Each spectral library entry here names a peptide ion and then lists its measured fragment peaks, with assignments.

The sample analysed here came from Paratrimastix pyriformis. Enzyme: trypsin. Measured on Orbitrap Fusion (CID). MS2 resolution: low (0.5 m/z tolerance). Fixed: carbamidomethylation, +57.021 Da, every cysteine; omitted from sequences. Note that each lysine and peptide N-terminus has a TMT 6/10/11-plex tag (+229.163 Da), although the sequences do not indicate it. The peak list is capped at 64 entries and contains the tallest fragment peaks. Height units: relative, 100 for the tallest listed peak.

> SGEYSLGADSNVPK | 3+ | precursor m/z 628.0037
376.34  2 = y1
462.21  2
472.62  5
473.33  51 = y2
474.27  4 = y2 isotope
497.81  2 = b8++
555.28  1
572.40  4 = y3
589.65  1
592.72  15
598.72  3 = b10++
602.82  1
606.43  1
616.30  5
619.27  2
620.71  1
646.91  4 = b11-H2O++
655.78  4 = b11++
666.33  1
669.30  1
686.36  1
691.28  1
696.39  4 = b12-H2O++
697.14  1
705.47  100 = b12++
745.48  1
753.40  2
866.42  2
994.46  1
Certainty: 99%